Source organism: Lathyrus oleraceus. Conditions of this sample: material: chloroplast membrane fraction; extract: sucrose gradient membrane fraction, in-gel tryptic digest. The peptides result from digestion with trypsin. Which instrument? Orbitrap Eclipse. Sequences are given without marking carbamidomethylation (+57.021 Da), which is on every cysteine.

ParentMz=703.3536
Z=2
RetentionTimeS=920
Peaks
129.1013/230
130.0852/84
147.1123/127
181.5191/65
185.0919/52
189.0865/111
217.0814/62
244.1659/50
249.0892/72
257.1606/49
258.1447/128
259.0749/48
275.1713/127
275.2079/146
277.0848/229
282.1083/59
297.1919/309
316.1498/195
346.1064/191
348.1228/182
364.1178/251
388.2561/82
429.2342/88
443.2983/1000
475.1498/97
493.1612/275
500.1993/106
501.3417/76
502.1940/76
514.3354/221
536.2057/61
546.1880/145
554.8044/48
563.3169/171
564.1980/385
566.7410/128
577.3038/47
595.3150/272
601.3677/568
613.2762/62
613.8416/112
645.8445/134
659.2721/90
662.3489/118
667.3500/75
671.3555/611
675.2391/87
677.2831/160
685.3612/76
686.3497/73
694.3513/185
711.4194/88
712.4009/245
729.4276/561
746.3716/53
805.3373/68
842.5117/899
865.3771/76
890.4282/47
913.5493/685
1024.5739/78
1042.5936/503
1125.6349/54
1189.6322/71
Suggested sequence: DTM(ox)EALQSAPAKK [99%]
Calculated monoisotopic mass: 1404.6919 Da | From protein: Protein TIC 100 (KIW84_057159, A0A9D4X3G5) | Residues: 69-81 | Species: Pisum sativum | Precursor neutral mass: 1404.693 Da | Order not fixed by the main ion series: P10-A11
Labelled peaks: {"147.1123": "y1", "275.2079": "y2", "443.2983": "y4", "514.3354": "y5", "601.3677": "y6", "729.4276": "y7", "842.5117": "y8", "913.5493": "y9", "1042.5936": "y10", "1189.6322": "y11", "595.3150": "y11++", "645.8445": "y12++", "217.0814": "b2", "364.1178": "b3", "493.1612": "b4", "564.1980": "b5", "677.2831": "b6", "805.3373": "b7", "129.1013": "y1-H2O", "130.0852": "y1-NH3", "711.4194": "y7-H2O", "712.4009": "y7-NH3", "1024.5739": "y10-H2O", "1125.6349": "y11-CH4SO", "563.3169": "y11-CH4SO++", "613.8416": "y12-CH4SO++", "346.1064": "b3-H2O", "475.1498": "b4-H2O", "500.1993": "b5-CH4SO", "546.1880": "b5-H2O", "659.2721": "b6-H2O", "189.0865": "a2", "536.2057": "a5", "671.3555": "precursor-CH4SO++", "694.3513": "precursor-H2O++", "249.0892": "TM(ox) internal", "259.0749": "M(ox)E-H2O internal", "277.0848": "M(ox)E internal", "297.1919": "PAK internal", "348.1228": "M(ox)EA internal"}